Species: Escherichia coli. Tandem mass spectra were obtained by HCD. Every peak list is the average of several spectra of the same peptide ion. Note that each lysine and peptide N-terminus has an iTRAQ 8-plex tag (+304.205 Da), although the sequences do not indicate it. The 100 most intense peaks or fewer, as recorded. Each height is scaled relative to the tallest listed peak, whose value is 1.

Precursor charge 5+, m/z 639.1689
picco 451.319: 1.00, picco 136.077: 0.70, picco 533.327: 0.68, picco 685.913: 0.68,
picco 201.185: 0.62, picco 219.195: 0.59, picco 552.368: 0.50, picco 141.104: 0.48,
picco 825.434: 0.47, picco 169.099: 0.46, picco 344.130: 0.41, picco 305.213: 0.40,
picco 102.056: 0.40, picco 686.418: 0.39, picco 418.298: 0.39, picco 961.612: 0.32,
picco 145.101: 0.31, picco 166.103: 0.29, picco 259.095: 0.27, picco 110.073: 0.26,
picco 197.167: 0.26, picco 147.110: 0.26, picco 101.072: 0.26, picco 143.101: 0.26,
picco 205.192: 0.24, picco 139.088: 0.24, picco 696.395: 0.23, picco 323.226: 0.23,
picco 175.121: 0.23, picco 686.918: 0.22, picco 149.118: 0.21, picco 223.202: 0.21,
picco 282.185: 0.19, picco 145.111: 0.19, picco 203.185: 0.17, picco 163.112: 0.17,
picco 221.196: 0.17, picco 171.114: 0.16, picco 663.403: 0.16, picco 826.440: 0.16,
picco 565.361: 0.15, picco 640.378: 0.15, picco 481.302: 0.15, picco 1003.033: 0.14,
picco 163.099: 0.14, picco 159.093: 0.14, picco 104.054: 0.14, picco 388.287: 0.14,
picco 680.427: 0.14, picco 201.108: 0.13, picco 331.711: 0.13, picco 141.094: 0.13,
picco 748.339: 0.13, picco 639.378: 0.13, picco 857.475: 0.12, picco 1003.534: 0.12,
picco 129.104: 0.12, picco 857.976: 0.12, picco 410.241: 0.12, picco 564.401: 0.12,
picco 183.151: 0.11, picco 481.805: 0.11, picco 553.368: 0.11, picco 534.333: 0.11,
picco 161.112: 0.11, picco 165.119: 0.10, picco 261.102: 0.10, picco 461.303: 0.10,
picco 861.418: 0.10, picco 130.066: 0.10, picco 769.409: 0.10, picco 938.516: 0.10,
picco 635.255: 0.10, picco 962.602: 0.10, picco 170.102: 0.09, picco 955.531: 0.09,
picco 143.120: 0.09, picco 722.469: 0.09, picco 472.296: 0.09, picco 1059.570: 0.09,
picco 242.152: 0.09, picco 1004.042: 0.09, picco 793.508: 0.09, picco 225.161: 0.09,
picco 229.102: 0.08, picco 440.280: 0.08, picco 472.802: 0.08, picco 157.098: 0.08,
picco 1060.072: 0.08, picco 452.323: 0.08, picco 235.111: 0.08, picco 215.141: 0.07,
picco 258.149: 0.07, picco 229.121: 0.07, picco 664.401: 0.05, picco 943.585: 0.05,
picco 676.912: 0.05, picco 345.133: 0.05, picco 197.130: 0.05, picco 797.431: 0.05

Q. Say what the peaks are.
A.
- 451.319: y1 +K
- 552.368: y2 +T
- 680.427: y3 +Q
- 793.508: y4 +L
- 961.612: y6 +PA
- 481.302: y6²⁺
- 418.298: b1 +L
- 533.327: b2 +D
- 696.395: b3 +Y
- 825.434: b4 +E
- 938.516: b5 +L
- 685.913: b6²⁺ +K
- 857.475: b9²⁺ +PMD
- 1003.033: b12²⁺ +FSG
- 1059.570: b13²⁺ +I
- 663.403: y3-NH3
- 331.711: y3-H2O²⁺
- 943.585: y6-H2O
- 472.296: y6-H2O²⁺
- 676.912: b6-H2O²⁺
- 797.431: a4
- 258.149: internal SGI
- 282.185: internal IPA
- 344.130: internal PMD
- 410.241: internal PALQ
- 635.255: internal PMDFSG
- 101.072: imm Q
- 102.056: imm E
- 104.054: imm M
- 136.077: imm Y
- 305.213: cleaved tag
- 345.133: internal PMD isotope
- 452.323: y1 isotope
- 472.802: y6-H2O²⁺ isotope
- 481.805: y6²⁺ isotope
- 534.333: b2 isotope
- 553.368: y2 isotope
- 664.401: y3-NH3 isotope
- 686.418: b6²⁺ isotope
- 686.918: b6²⁺ 2nd isotope
- 826.440: b4 isotope
- 857.976: b9²⁺ isotope
- 962.602: y6 isotope
- 1003.534: b12²⁺ isotope
- 1004.042: b12²⁺ 2nd isotope
- 1060.072: b13²⁺ isotope

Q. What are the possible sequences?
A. LDYELKPMDFSGIIPALQTK (very high, 99%)

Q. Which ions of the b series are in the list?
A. b1, b2, b3, b4, b5, b6, b9, b12 and b13.

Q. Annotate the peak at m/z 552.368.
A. The signal at m/z 552.368 corresponds to y2, namely the last 2 residues (TK), charge 1+.

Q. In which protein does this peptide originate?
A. Glutamine-binding periplasmic protein (glnH, P0AEQ3), residues 63 to 82.